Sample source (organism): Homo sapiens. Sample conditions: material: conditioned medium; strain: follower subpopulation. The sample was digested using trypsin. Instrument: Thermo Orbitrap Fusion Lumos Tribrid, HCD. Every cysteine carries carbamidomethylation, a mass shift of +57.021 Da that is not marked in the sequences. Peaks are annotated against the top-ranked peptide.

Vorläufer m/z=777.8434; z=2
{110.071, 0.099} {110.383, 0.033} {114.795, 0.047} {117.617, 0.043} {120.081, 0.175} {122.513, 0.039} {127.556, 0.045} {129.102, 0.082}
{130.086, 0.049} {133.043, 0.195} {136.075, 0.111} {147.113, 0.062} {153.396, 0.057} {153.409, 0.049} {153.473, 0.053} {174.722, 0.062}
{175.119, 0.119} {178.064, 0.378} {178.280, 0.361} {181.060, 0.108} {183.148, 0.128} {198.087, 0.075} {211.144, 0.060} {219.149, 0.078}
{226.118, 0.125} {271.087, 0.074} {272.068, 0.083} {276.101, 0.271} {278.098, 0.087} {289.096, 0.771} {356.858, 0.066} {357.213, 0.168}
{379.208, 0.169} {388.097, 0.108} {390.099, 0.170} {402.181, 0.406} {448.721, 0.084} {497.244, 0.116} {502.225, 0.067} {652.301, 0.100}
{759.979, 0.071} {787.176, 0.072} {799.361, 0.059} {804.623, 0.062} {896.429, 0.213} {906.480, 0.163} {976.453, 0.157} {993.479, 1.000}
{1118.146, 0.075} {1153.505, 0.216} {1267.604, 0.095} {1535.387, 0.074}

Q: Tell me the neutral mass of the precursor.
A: Applying (m/z − 1.00728) × 2 yields 1553.672 Da.

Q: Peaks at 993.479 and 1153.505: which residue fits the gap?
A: The match is cysteine (C) with carbamidomethylation: gap 160.026, residue mass 160.031.

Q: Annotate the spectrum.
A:
993.479  y9+
289.096  b2+
402.181  b3+
1153.505  y10+
896.429  y8+
133.043  a1+
120.081  Imm-F
379.208  y3+
976.453  y9-NH3+
175.119  y1+
497.244  y9++
652.301  y6+
448.721  y8++
272.068  b2-NH3+
271.087  b2-H2O+

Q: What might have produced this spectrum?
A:
1. CQLCPPFGSEGFR (firm)

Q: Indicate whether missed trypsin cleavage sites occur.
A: No.

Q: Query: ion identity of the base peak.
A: m/z 993.479 is identified as y9+, representing the last 9 residues (PPFGSEGFR), charge 1+.